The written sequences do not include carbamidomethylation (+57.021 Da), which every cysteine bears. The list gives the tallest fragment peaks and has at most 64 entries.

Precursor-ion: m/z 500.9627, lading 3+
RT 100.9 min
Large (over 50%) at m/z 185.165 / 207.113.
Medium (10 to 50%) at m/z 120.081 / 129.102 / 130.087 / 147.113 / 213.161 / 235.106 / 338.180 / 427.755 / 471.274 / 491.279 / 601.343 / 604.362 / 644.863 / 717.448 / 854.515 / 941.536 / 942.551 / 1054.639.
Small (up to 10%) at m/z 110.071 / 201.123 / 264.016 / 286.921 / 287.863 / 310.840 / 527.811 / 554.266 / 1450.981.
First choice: VLSFLSHLISSGIK
Estimated confidence: 99%
Modifications: none | Precursor error: -3.3 ppm | Cleavages seen: 9 of 13 | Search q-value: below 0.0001 | Protein: Hsp70 nucleotide exchange factor FES1 (FES1, P38260) | Residues: 242-255 | Taxon: Saccharomyces cerevisiae | Precursor neutral mass: 1499.866 Da
Identified fragments: 147.113 is y1 +K, 491.279 is y5, 604.362 is y6 +I, 717.448 is y7 +L, 854.515 is y8 +H, 427.755 is y8^2, 941.536 is y9 +S, 471.274 is y9^2, 1054.639 is y10 +L, 527.811 is y10^2, 601.343 is y11^2 +F, 644.863 is y12^2 +S, 213.161 is b2 +VL, 129.102 is y1-H2O, 130.087 is y1-NH3, 185.165 is a2, 201.123 is internal LS, 207.113 is internal SF-CO, 235.106 is internal SF, 338.180 is internal LSH, 110.071 is immonium H, 120.081 is immonium F

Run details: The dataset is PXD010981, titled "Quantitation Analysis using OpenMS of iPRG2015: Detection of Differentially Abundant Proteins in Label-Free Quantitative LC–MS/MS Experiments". Sample organism: Saccharomyces cerevisiae. Sample conditions: strain: S288c (ATCC 204508); material: tryptic digest of whole cells with spiked-in protein digests; spike-in mixture: sample 1. Peptides were generated by digestion with trypsin. The mass spectrometer used was Q Exactive, with HCD as the fragmentation method.